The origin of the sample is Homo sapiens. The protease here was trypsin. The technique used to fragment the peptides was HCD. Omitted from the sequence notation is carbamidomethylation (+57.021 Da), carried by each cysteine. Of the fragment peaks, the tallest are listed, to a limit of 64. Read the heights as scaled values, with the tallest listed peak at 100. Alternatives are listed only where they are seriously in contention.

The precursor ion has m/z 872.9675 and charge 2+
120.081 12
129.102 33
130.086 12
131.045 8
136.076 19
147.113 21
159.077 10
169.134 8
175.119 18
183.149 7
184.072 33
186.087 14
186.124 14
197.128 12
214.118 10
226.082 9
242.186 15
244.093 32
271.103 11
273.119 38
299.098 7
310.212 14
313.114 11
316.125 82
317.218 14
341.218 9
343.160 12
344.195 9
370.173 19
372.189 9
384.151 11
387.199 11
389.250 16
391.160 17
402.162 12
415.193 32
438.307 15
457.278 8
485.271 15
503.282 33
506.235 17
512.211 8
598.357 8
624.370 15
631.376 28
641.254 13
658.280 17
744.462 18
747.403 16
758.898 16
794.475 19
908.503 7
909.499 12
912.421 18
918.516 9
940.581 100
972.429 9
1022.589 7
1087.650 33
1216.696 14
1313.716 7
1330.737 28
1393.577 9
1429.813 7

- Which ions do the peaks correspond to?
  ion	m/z
y1	147.113
y3	317.218
y5	503.282
y6	631.376
y7	744.462
y9	940.581
y10	1087.650
y11	1216.696
y12	1330.737
y13	1429.813
b1	131.045
b3	316.125
b4	415.193
b6	658.280
y1-18	129.102
y1-17	130.086
y2-18	242.186
y5-18	485.271
y12-17	1313.716
b2-18	184.072
b3-17	299.098
b5-17	512.211
b6-17	641.254
a4	387.199
internal-PV-28	169.134
internal-AN	186.087
internal-NV-28	186.124
internal-PV	197.128
internal-NV	214.118
internal-NE-18	226.082
internal-NE	244.093
internal-PVL	310.212
internal-VNE	343.160
internal-FPV	344.195
internal-KADG	372.189
internal-NEF	391.160
internal-PVLK	438.307
internal-FPVL	457.278
internal-PVLKAD	624.370
F immonium	120.081

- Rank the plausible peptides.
  (carb)-SANVNEFPVLKADGIK (0.99)

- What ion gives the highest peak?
  m/z 940.581 corresponds to y9, i.e. the last 9 residues (PVLKADGIK), charge 1+.

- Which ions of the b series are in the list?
  b1, b3, b4 and b6.

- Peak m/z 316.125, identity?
  At m/z 316.125 the ion is b3, which denotes the first 3 residues (SAN), charge 1+.